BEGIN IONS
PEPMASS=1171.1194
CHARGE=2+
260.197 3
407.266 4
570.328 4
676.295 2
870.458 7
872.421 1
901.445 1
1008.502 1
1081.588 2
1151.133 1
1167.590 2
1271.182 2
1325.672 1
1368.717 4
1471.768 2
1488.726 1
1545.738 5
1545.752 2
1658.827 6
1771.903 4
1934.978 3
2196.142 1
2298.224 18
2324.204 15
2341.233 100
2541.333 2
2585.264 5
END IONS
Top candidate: (+43.01)-GWGGSLLRPEATGYGLLYFIK, probability 0.30; alternatively anything else, probability 0.70
What each peak is: 260.197 y2 | 407.266 y3 | 570.328 y4 | 870.458 b8 | 1167.590 b11 | 1325.672 b13 | 1488.726 b14 | 1545.738 b15 | 1658.827 b16 | 1771.903 b17 | 1934.978 b18 | 2341.233 precursor

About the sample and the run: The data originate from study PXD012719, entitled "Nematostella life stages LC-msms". Taxon: Nematostella vectensis. The digest was prepared with trypsin. Acquired on Q Exactive. Fragment m/z values are singly charged equivalents where a charge could be assigned, and as recorded otherwise.